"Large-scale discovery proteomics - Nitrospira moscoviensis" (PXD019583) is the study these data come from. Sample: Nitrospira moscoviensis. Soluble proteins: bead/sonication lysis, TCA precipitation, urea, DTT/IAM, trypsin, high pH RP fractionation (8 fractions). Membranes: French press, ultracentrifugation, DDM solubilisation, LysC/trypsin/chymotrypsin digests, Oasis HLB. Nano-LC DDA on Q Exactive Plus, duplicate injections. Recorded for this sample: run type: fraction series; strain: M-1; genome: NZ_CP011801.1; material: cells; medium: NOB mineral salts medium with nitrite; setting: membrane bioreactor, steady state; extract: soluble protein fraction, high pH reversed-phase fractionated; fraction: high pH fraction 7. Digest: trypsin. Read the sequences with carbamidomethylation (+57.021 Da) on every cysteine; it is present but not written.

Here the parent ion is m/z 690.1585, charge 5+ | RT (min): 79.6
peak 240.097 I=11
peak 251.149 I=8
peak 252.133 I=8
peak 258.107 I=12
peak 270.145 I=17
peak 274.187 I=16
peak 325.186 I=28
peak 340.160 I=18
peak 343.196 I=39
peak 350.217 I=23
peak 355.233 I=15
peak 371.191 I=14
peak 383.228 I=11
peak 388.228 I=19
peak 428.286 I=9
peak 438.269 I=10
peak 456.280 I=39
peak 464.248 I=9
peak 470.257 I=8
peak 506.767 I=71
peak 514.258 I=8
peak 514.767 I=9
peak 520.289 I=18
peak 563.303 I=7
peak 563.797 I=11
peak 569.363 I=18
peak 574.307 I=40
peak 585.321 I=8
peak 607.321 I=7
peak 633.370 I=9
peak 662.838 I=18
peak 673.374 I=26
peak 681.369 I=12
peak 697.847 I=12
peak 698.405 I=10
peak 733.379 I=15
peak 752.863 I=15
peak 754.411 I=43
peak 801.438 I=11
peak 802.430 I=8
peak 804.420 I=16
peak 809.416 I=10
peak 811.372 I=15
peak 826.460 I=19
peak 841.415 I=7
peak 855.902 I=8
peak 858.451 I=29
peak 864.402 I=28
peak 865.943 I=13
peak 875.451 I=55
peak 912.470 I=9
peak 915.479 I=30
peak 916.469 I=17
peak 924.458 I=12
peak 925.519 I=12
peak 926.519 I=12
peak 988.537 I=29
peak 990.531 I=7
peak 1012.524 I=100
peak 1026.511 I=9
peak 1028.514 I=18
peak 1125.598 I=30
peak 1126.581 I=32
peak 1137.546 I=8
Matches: {"LVHPNDHVNLGQSSNDVIPTAIHIAASETIQR": 0.90}
Modified residues: none
Formula: C148H240N46O49
Calculated monoisotopic mass: 3445.7702 Da
Precursor mass error: -4.1 ppm
Backbone bonds with an ion: 11 of 31
Source protein: Fumarate hydratase class II (fumC, A0A0K2GC26)
Position in protein: 141-172
Protein's organism: Nitrospira moscoviensis
Residues whose order the peaks leave open: L1-H3, P4-V8, L10-Q12, S13-D16, V17-I18, P19-I22, S27-R32
Peak labels:
ion	m/z
PTA-H2O internal	252.13
PTA internal	270.15
TIQ-H2O internal	325.19
TIQ internal	343.20
b3	350.22
IPTA internal	383.23
PTAIH internal	520.29
y10^2	563.30
PTAIHI internal	633.37
b12^2	662.84
b13-NH3^2	697.85
y6	733.38
y14^2	754.41
y15-NH3^2	802.43
y7	804.42
b16-NH3^2	855.90
b16^2	864.40
y8	875.45
b8	912.47
y9	988.54
b9	1026.51
y10	1125.60